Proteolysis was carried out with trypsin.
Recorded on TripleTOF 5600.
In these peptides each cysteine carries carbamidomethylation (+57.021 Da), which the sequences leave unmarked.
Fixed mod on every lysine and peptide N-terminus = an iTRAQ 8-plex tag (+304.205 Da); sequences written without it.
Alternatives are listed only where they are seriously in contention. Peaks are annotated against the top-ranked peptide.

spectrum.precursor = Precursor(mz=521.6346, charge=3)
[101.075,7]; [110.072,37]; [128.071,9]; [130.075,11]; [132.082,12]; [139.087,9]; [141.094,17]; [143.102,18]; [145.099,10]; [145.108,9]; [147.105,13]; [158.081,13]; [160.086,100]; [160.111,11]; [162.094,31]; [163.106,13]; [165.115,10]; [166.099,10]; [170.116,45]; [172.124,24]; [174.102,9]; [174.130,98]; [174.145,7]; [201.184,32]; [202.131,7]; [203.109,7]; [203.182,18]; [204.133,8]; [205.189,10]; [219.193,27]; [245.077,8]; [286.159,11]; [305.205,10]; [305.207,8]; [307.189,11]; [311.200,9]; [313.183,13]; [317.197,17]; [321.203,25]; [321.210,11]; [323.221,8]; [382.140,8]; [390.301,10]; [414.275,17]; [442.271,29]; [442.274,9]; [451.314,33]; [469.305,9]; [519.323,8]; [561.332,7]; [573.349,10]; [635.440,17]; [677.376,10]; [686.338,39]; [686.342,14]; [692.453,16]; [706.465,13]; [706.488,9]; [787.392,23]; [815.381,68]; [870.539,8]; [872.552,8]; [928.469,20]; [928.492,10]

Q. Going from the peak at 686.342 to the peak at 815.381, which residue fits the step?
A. A residue mass of 129.043, that of glutamate (E), matches the observed gap of 129.039.

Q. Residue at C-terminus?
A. Residue: lysine (K).

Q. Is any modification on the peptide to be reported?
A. No reportable modification.

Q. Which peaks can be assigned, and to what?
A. 451.314 y1 +K, 635.440 y3 +LA, 442.271 b1 +H, 286.159 b2^2 +E, 686.342 b3 +D, 815.381 b4 +E, 928.469 b5 +L, 414.275 a1, 787.392 a4, 110.072 immonium H

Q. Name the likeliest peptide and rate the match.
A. HEDELLAK, 0.99

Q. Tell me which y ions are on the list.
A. y1 and y3.

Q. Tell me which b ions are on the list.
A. b1, b2, b3, b4 and b5.

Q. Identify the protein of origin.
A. Myosin-9 (Myh9, Q8VDD5), residues 843 to 850.

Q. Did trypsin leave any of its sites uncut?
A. It has none.